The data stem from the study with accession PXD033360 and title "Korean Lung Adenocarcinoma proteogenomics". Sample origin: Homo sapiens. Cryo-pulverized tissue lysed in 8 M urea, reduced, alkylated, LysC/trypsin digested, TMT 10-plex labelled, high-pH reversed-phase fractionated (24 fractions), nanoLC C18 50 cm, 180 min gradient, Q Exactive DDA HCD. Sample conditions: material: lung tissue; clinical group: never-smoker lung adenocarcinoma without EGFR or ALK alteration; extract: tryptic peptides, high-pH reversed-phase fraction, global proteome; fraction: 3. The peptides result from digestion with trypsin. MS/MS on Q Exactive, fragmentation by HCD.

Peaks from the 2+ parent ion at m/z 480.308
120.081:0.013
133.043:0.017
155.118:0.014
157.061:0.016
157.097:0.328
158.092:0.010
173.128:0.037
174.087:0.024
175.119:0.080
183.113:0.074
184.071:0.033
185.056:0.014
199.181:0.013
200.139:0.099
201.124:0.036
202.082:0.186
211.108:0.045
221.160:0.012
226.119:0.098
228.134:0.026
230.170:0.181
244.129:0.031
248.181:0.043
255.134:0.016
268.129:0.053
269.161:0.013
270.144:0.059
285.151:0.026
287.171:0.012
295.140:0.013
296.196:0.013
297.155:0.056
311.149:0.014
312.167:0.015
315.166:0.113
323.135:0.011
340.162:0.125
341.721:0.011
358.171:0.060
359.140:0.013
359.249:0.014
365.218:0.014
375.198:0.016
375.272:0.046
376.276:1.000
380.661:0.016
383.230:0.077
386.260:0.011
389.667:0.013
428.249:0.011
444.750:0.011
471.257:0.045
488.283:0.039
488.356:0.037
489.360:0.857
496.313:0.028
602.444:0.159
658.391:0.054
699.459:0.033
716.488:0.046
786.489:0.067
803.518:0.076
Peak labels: 376.276 -> y1 +K(tmt), 489.360 -> y2 +L, 803.518 -> y5 +QSV, 157.097 -> b2 +VG, 471.257 -> b5 +QSV, 359.249 -> y1-17, 786.489 -> y5-17, 268.129 -> b3-17, 297.155 -> internal-QSV-18, 315.166 -> internal-QSV, 428.249 -> internal-QSVL, 230.170 -> whole tag
Shortlist:
1. VGQSVLK(tmt) 70%
2. VGSQVLK(tmt) 15%
Two adjacent residues could be the other way round.